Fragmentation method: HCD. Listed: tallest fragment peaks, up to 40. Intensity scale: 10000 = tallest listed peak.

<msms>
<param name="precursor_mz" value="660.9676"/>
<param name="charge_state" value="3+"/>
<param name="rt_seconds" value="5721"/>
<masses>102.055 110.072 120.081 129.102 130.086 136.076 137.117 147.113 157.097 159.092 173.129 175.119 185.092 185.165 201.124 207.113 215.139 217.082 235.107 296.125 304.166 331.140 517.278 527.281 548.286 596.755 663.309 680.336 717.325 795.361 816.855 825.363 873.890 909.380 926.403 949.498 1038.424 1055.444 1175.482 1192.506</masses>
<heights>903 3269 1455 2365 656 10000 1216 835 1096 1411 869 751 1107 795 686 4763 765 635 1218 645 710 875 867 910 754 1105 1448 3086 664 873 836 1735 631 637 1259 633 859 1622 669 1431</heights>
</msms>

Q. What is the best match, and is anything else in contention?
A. YAPSEAGLHEMDIRYDN
Confidence: very high

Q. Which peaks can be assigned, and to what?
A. 680.336 y5 | 795.361 y6 | 926.403 y7 | 1055.444 y8 | 1192.506 y9 | 596.755 y9(2+) | 717.325 y12(2+) | 825.363 y14(2+) | 873.890 y15(2+) | 235.107 b2 | 663.309 y5-NH3 | 909.380 y7-NH3 | 1038.424 y8-NH3 | 1175.482 y9-NH3 | 816.855 y14-NH3(2+) | 207.113 a2 | 304.166 a3 | 157.097 int. PS-CO | 185.092 int. PS | 217.082 int. SE | 548.286 int. DIRY | 102.055 immonium E | 110.072 immonium H | 136.076 immonium Y

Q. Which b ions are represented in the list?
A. b2.